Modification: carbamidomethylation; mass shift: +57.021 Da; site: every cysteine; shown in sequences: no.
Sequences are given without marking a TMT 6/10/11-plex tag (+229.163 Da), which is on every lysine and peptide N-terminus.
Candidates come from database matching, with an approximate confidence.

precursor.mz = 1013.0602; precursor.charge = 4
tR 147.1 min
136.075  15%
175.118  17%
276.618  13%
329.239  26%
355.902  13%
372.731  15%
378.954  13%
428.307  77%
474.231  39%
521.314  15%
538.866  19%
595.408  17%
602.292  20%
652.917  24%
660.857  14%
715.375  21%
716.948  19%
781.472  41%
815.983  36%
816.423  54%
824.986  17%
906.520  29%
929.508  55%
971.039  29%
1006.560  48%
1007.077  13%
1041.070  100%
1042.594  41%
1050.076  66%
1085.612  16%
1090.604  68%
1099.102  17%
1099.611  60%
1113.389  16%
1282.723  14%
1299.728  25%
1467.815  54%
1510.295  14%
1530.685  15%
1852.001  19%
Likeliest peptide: VVPPPKLDQESYEASVPVSTPAGSLLLTIQPSDR - confident, 99%
Molecular formula: C176[13C]8H300N42[15N]2O57
Calculated monoisotopic mass: 4048.2138 Da
Matched intensity: 83%
Bond coverage: 22 of 33
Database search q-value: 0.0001
Protein: Cadherin domain-containing protein (CDH16, A0ABI7W4K3)
Residues: 558-591
Observed mass: 4048.212 Da
Order taken from the database: P3-K6, P17-T20, P21-A22, G23-L25, P31-D33
Fragment annotation: 1041.070 b15-H2O^2, 428.307 b2, 1090.604 b16-H2O^2, 1050.076 b15^2, 1099.611 b16^2, 929.508 y8, 1467.815 y14, 816.423 y7, 1006.560 b14^2, 781.472 b10^2, 1042.594 y9, 474.231 y4, 815.983 b11-H2O^2, 906.520 b12^2, 971.039 b13^2, 329.239 b1, 1299.728 y12, 652.917 b8^2, 715.375 y6, 602.292 y5, 716.948 b9^2, 538.866 b6^2, 595.408 b7^2, 824.986 b11^2, 175.118 y1, 136.075 imm Y

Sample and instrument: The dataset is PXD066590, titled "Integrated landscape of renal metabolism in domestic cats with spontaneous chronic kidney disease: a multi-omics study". The material is from Felis catus. Sample conditions: material: kidney medulla. The proteins were cleaved with trypsin. Instrument used: Orbitrap Fusion Lumos.